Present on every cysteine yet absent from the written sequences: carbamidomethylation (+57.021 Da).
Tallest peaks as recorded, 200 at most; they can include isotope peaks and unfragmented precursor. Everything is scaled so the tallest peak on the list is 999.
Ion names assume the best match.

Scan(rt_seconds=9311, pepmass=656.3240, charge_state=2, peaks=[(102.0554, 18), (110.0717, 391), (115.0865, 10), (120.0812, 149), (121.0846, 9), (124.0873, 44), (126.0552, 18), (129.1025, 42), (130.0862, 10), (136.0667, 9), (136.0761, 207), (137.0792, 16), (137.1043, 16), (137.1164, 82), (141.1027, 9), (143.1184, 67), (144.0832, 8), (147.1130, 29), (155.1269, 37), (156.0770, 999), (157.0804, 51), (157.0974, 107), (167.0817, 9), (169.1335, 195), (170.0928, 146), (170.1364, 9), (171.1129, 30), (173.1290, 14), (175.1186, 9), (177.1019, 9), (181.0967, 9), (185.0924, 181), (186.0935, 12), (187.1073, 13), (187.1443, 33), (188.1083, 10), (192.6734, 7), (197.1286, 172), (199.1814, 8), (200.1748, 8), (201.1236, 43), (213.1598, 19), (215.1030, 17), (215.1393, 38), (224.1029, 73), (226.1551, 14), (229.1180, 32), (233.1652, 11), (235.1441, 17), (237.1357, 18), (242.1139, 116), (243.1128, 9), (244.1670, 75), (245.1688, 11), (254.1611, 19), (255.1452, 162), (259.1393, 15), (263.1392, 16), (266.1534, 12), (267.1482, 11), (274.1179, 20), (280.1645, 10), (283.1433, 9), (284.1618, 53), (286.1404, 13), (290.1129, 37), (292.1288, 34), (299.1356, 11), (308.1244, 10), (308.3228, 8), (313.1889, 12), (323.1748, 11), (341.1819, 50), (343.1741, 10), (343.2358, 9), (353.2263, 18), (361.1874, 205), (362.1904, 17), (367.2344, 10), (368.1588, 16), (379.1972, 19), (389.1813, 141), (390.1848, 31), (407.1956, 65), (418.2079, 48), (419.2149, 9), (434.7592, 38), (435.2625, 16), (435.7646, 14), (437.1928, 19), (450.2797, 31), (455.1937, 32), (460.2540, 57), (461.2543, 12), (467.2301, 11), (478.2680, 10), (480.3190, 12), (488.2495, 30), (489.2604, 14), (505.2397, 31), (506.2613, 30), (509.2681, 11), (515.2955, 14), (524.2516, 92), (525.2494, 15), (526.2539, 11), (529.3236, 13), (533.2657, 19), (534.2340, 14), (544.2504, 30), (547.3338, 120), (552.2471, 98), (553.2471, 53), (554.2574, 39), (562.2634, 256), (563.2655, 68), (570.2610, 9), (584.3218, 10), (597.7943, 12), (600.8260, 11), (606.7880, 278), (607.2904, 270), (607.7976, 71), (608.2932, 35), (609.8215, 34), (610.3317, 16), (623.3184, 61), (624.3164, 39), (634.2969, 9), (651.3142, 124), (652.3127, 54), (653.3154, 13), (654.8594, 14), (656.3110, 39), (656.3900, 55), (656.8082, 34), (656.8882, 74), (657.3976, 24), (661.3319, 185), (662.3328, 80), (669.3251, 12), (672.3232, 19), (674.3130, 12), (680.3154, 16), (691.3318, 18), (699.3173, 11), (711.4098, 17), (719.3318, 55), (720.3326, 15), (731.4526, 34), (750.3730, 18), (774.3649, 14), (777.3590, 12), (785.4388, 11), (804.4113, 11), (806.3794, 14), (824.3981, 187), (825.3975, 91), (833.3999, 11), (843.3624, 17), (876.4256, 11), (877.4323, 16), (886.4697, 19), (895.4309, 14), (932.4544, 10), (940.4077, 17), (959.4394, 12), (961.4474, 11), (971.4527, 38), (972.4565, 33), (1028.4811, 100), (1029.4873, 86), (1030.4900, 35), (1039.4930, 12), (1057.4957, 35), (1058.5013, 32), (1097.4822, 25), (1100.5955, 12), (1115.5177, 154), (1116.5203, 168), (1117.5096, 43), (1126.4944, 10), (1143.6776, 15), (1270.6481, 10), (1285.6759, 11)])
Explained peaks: [(110.0717, "Imm-H"), (120.0812, "Imm-F"), (121.0846, "Imm-F M+1"), (129.1025, "int. VG-CO"), (136.0761, "Imm-Y"), (137.0792, "Imm-Y M+1"), (156.0770, "y(1)"), (157.0804, "y(1) M+1"), (157.0974, "int. VG"), (167.0817, "int. PS-H2O"), (169.1335, "a(2)"), (170.1364, "a(2) M+1"), (185.0924, "int. PS"), (186.0935, "int. PS M+1"), (197.1286, "b(2)"), (224.1029, "int. PSG-H2O"), (235.1441, "int. YV-CO"), (237.1357, "y(2)-H2O"), (242.1139, "int. PSG"), (255.1452, "y(2)"), (263.1392, "int. YV"), (266.1534, "b(3)-H2O"), (274.1179, "int. SGF-H2O"), (284.1618, "b(3)"), (290.1129, "int. GSY-H2O"), (292.1288, "int. SGF"), (308.1244, "int. GSY"), (313.1889, "a(4)"), (323.1748, "b(4)-H2O"), (341.1819, "b(4)"), (368.1588, "int. GFY"), (389.1813, "int. PSGF"), (390.1848, "int. PSGF M+1"), (407.1956, "int. YVGS"), (418.2079, "y(3)"), (419.2149, "y(3) M+1"), (455.1937, "int. SGFY"), (460.2540, "a(5)"), (461.2543, "a(5) M+1"), (467.2301, "int. GFYV"), (488.2495, "b(5)"), (505.2397, "y(4)"), (544.2504, "y(5)-H2O"), (552.2471, "int. PSGFY"), (553.2471, "int. PSGFY M+1"), (562.2634, "y(5)"), (563.2655, "y(5) M+1"), (606.7880, "y(11)++"), (607.2904, "y(11)++ M+1"), (607.7976, "y(11)++ M+2"), (623.3184, "a(6)"), (624.3164, "a(6) M+1"), (651.3142, "b(6)"), (652.3127, "b(6) M+1"), (653.3154, "b(6) M+2"), (661.3319, "y(6)"), (662.3328, "y(6) M+1"), (750.3730, "b(7)"), (806.3794, "y(7)-H2O"), (824.3981, "y(7)"), (825.3975, "y(7) M+1"), (876.4256, "b(9)-H2O"), (971.4527, "y(8)"), (972.4565, "y(8) M+1"), (1028.4811, "y(9)"), (1029.4873, "y(9) M+1"), (1030.4900, "y(9) M+2"), (1039.4930, "b(10)-H2O"), (1057.4957, "b(10)"), (1058.5013, "b(10) M+1"), (1115.5177, "y(10)"), (1116.5203, "y(10) M+1")]
Ranked matches:
1. VPSGFYVGSYVH | very high, 99%
Modifications: none
Molecular formula: C63H86N14O17
From protein: Elongation factor Ts, mitochondrial (TSFM, P43897)
Protein's organism: Homo sapiens
Neutral mass: 1310.633 Da
Order not fixed by the main ion series: none

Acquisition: The material is from Homo sapiens. Sample conditions: material: formalin-fixed paraffin-embedded tumor tissue; clinical group: diffuse large B-cell lymphoma; mixed: patient tumor and super-SILAC cell line standard; extract: tryptic peptides, strong anion exchange fractionation. Fragmentation: HCD.